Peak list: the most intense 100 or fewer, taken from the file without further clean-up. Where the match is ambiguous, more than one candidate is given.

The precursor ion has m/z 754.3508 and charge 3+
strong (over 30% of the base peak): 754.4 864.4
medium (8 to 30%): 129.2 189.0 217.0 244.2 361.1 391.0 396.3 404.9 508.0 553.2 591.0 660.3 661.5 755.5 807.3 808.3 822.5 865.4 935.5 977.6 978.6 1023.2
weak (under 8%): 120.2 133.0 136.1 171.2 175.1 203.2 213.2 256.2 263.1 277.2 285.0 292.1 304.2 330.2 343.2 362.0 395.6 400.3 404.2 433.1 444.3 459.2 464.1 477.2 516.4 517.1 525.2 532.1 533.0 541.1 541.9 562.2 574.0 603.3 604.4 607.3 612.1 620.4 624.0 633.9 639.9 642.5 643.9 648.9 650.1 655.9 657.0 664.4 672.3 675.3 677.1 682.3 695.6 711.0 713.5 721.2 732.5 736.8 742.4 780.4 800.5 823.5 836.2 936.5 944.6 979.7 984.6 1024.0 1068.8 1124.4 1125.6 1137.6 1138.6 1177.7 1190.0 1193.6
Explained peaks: y1 = 175.1 | a2 = 189.0 | b2 = 217.0 | b4 = 361.1 | y7++ = 404.2 | y3 = 459.2 | y4 = 516.4 | y5 = 603.3 | y6 = 660.3 | y6 M+1 = 661.5 | y12++ = 713.5 | y7 = 807.3 | y7 M+1 = 808.3 | y8 = 864.4 | y8 M+1 = 865.4 | y9 = 977.6 | y9 M+1 = 978.6 | y18++ = 1023.2 | b10 = 1124.4 | b10 M+1 = 1125.6 | y10 = 1137.6 | y10 M+1 = 1138.6
Rank 1: SESGFKLSC(cam)QC(cam)LGFGSGHFR
Match confidence: 0.99
Modifications: carbamidomethylation on C9 and carbamidomethylation on C11
Molecular formula: C97H145N29O30S2
Monoisotopic mass: 2260.0154 Da
Bond coverage: 12 of 19
Termini: one end was not made by the enzyme

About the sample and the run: The sample comes from Sus scrofa domesticus. Extracellular vesicles isolated by differential ultracentrifugation and 0.22 µm filtration; lysed in 8 M urea, trypsin digested; nano-LC C18 75 min gradient on UltiMate 3000 coupled to Orbitrap Fusion Lumos, positive mode, data-dependent acquisition. The proteins underwent trypsin digestion. Fragmented by HCD. Fragments were measured at unit resolution, so match them within 0.5 m/z.